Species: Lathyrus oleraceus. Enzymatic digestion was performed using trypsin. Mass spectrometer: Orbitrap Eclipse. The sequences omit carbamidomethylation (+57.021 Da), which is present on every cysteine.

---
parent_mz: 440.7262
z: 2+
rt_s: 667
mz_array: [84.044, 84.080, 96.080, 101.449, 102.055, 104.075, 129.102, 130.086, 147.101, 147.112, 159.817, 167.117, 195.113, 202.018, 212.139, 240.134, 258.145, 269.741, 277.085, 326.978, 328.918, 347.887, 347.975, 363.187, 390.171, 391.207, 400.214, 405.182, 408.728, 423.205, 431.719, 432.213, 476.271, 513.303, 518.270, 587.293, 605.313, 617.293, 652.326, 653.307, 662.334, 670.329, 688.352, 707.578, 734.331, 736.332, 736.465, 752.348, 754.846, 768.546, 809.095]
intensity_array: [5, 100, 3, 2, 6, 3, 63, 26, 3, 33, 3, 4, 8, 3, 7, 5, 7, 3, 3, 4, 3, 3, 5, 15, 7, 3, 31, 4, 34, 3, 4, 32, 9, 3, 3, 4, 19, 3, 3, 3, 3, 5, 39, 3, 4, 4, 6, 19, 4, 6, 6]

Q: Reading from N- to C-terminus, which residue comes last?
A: K, lysine.

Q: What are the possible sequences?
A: KM(ox)ELSEK
Confidence: 99%

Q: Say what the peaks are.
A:
E-H2O immonium 84.044
K-NH3 immonium 84.080
E immonium 102.055
y1-H2O 129.102
y1-NH3 130.086
y1 147.112
b2-CH4SO 212.139
y2-H2O 258.145
y3 363.187
int. M(ox)EL 390.171
b3 405.182
precursor-CH4SO++ 408.728
precursor-H2O++ 431.719
precursor-NH3++ 432.213
y4 476.271
y5 605.313
y6-CH4SO 688.352
b6 734.331
y6 752.348

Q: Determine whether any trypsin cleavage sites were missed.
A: 1 missed: after K1.

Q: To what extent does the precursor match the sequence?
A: +0.8 ppm, based on a calculated m/z of 440.7259.

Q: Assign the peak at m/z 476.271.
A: The signal at m/z 476.271 is annotated y4: the last 4 residues (LSEK), charge 1+.

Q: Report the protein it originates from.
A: Protein TIC 22, chloroplastic (TIC22, Q9ZST9, Pisum sativum), residues 221 to 227.